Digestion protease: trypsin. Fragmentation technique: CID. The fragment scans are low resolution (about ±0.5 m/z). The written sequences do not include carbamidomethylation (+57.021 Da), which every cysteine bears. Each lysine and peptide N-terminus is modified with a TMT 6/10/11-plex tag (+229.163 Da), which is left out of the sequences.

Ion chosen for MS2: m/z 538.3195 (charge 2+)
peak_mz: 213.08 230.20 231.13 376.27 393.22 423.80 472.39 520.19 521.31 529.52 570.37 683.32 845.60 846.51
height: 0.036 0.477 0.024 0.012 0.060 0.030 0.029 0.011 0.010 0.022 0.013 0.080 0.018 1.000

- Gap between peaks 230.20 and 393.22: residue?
  The difference is 163.02, which corresponds to tyrosine (Y), residue mass 163.06.

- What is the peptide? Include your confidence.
  1. VLQLYPN (high, 95%)

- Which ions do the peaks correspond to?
  230.20	y2
393.22	y3
570.37	b3
683.32	b4
846.51	b5
213.08	y2-NH3
529.52	parent-H2O++

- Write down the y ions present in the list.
  y2 and y3.

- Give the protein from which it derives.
  Peptidyl-prolyl cis-trans isomerase FKBP4 (FKBP4, Q02790), residues 379 to 385.